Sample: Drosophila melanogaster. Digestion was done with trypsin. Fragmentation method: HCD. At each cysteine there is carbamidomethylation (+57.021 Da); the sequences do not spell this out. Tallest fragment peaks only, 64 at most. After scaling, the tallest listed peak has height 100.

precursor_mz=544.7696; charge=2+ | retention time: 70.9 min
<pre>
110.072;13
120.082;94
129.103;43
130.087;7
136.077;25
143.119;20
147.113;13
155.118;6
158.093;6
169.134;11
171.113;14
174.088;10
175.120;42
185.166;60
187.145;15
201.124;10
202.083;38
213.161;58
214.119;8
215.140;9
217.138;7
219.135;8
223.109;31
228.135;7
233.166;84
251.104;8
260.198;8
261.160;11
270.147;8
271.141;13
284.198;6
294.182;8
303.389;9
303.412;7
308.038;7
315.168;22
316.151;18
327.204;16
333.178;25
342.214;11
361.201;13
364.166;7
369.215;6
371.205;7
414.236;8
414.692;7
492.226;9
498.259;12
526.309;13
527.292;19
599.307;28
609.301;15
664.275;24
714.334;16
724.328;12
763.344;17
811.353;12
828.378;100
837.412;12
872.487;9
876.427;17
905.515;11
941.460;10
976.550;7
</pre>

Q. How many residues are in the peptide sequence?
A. It contains 8 residues.

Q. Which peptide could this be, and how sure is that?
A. {"FINDTHWR": "secure"}

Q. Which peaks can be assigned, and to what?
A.
828.38	y6
120.08	imm(F)
233.17	a2
175.12	y1
599.31	y4
714.33	y5
110.07	imm(H)
361.20	y2
811.35	y6-NH3
498.26	y3
261.16	b2
941.46	y7
414.69	y6 2+
158.09	y1-NH3

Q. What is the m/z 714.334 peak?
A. The ion observed at m/z 714.334 is y5. It represents the last 5 residues (DTHWR), charge 1+.

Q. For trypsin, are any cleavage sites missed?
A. The peptide contains none.

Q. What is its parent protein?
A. Distal membrane arm assembly component 2 (Dmac2, Q9VPC1), residues 144 to 151.

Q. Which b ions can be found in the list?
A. b2.